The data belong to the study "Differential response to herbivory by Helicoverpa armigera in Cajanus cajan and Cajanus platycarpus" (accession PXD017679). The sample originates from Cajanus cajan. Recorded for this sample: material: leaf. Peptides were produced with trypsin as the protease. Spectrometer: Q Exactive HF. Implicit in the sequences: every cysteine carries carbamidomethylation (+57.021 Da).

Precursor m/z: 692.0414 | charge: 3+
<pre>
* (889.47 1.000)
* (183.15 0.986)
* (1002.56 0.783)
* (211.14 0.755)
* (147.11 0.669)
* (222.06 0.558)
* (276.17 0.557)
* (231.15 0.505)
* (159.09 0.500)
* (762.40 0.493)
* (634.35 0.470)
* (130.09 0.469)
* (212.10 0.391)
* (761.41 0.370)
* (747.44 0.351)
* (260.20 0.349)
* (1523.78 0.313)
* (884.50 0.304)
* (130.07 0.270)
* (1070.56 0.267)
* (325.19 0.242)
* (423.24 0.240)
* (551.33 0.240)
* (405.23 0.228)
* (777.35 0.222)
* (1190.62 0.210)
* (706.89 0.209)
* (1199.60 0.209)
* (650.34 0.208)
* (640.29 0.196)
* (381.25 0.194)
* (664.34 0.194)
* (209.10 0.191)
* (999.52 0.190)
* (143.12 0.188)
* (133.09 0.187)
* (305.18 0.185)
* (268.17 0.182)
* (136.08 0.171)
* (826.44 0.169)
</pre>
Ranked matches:
* KFFKPNLEADHISTWLK (prob. 0.99)
Modified residues: none | Formula: C99H148N24O25 | Monoisotopic mass: 2073.1047 Da | Precursor error: -1.1 ppm | Matched intensity: 50% | Bonds covered: 11 of 16 | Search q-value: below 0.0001 | Organism: Cajanus cajan | Observed mass: 2073.102 Da | Order taken from the database: K1-F2, P5-L7, S13-W15
Fragment assignments: 130.09 y1-NH3, 147.11 y1, 159.09 immonium W, 212.10 int(PN), 260.20 y2, 276.17 b2, 325.19 int(PNL), 405.23 b3-H2O, 423.24 b3, 551.33 b4, 634.35 y5, 640.29 int(PNLEAD), 664.34 b11++, 747.44 y6, 762.40 y13++, 826.44 y14++, 884.50 y7, 999.52 y8, 1070.56 y9, 1190.62 b10, 1199.60 y10, 1523.78 y13